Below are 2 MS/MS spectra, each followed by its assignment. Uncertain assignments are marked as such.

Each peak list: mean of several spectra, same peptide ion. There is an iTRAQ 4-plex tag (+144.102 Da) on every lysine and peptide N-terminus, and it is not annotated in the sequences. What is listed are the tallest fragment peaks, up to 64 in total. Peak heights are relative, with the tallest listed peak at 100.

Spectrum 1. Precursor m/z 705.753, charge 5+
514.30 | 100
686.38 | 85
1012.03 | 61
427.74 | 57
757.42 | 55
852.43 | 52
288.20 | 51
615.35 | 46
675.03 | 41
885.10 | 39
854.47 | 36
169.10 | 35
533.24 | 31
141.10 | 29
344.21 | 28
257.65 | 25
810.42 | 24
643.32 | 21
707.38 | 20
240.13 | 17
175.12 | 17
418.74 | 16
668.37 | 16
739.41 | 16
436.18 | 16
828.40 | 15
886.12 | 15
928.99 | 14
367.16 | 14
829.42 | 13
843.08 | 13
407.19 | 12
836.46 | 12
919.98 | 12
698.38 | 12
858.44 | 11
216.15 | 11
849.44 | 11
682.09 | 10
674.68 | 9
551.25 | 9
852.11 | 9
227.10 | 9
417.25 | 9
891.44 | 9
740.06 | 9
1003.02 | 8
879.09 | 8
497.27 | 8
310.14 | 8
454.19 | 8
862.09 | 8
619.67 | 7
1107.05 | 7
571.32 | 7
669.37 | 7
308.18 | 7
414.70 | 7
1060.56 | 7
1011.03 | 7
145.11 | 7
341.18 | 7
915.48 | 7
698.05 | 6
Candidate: AQPSDNAPEKGNKSPS[Phospho]PPPDGSPAATPEIR
Posterior probability: 0.50
Not ruled out: AQPSDNAPEKGNKSPSPPPDGS[Phospho]PAATPEIR - 0.30; AQPSDNAPEKGNKS[Phospho]PSPPPDGSPAATPEIR - 0.20
The site of the modification is ambiguous.
Marked peaks (first sequence): int AP-CO (141.10), whole tag (145.11), int AP (169.10), y1 (175.12), b1 (216.15), int PE (227.10), int PAA (240.13), y4(2+) (257.65), y2 (288.20), y5(2+) (308.18), int PPD (310.14), int PAAT (341.18), b2 (344.21), int PPDG (367.16), int PPPD (407.19), y3 (417.25), y8-H2O(2+) (418.74), y8(2+) (427.74), int PPDGS (454.19), y4-NH3 (497.27), y4 (514.30), int PPPDGS (551.25), int NKSP (571.32), y5 (615.35), b14(3+) (619.67), b5 (643.32), y6-H2O (668.37), y6-H2O iso1 (669.37), y6 (686.38), y7-H2O (739.41), y7 (757.42), b7 (828.40), y8-H2O (836.46), b20(3+) (843.08), y8 (854.47), b21(3+) (862.09), b14-H2O(2+) (919.98), b14(2+) (928.99), b16-H3PO4(2+) (1012.03), b17-H3PO4(2+) (1060.56)

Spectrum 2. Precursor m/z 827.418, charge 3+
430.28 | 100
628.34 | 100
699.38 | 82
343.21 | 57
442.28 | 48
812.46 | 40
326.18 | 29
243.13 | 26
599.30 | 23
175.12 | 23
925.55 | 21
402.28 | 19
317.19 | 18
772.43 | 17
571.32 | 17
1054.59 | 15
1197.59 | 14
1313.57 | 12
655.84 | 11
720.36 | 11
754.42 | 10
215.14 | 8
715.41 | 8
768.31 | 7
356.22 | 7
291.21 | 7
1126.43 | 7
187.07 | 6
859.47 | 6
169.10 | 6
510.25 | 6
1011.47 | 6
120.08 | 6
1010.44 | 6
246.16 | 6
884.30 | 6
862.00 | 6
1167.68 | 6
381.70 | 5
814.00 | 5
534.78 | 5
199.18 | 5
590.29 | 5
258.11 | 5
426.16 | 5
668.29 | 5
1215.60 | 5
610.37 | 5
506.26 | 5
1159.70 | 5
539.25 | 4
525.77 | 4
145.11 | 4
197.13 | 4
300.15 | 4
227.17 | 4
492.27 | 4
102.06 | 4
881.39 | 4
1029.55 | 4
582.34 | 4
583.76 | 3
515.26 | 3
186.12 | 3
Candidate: TALPTSGSS[Phospho]TGELELLAGEVPAR
Posterior probability: 0.75
Not ruled out: TALPTSGSST[Phospho]GELELLAGEVPAR - 0.20
The site of the modification is ambiguous.
Marked peaks (first sequence): imm. E (102.06), whole tag (145.11), int PA (169.10), y1 (175.12), int GE (187.07), int VP (197.13), int LL-CO (199.18), int EL-CO (215.14), int LL (227.17), int EL (243.13), b1 (246.16), int AGE (258.11), int GEL (300.15), b2 (317.19), y3-NH3 (326.18), y3 (343.21), int LEL (356.22), a3 (402.28), b3 (430.28), y4 (442.28), y5 (571.32), b5-H2O (610.37), y6 (628.34), y7 (699.38), b6 (715.41), b7-H2O (754.42), b7 (772.43), y8 (812.46), b8 (859.47), y9 (925.55), y10 (1054.59), y11 (1167.68), b12-H3PO4 (1215.60), b12 (1313.57)

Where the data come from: The sample material stems from Mus musculus. Frag. method: HCD.